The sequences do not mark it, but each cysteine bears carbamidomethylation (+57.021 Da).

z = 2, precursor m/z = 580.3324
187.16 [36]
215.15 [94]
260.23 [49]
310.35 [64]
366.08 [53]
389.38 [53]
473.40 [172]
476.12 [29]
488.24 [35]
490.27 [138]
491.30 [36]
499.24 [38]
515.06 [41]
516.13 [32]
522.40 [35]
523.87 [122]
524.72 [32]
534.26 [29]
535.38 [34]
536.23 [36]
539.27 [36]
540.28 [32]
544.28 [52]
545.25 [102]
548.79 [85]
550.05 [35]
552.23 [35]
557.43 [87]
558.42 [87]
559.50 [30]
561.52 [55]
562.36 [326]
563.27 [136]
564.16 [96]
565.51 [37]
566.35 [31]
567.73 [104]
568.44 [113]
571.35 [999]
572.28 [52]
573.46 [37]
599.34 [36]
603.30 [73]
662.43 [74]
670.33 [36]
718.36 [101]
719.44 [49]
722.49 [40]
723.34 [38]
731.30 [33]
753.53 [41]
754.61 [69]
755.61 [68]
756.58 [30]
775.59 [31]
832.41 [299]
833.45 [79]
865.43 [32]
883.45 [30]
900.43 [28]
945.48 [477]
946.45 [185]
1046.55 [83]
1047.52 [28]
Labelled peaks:
a2: 187.16
b2: 215.15
y2: 260.23
y8^2: 473.40
y4: 490.27
y4 13C: 491.30
y9^2: 523.87
b5-H2O: 539.27
b5: 557.43
parent-H2O^2: 571.35
y5: 603.30
b6: 670.33
y6: 718.36
y6 13C: 719.44
y7: 832.41
y7 13C: 833.45
b8-NH3: 883.45
b8: 900.43
y8: 945.48
y8 13C: 946.45
y9: 1046.55
y9 13C: 1047.52
Hits:
1) LTLNDLTELK 99%
Modifications: none; Molecular formula: C51H90N12O18; Monoisotopic mass: 1158.6496 Da; Bond coverage: 7 of 9; Precursor neutral mass: 1158.650 Da; Order not fixed by the main ion series: T7-E8, L9-K10

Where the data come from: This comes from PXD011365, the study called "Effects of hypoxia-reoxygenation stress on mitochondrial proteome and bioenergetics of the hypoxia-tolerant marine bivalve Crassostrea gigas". Organism(s): Magallana gigas. The study asks how hypoxia-reoxygenation stress changes mitochondrial function and the mitochondrial proteome and phosphoproteome of the hypoxia-tolerant Pacific oyster. Gill mitochondria from oysters exposed to normoxia (control), 24 h hypoxia, or hypoxia followed by 1 h reoxygenation were analysed. Total mitochondrial proteome (n=3 per condition) and phosphoprotein-enriched fractions (n=5 per condition) were measured. Enzyme used for proteolysis: trypsin. Fragment masses are of low resolution, good to about 0.5 m/z.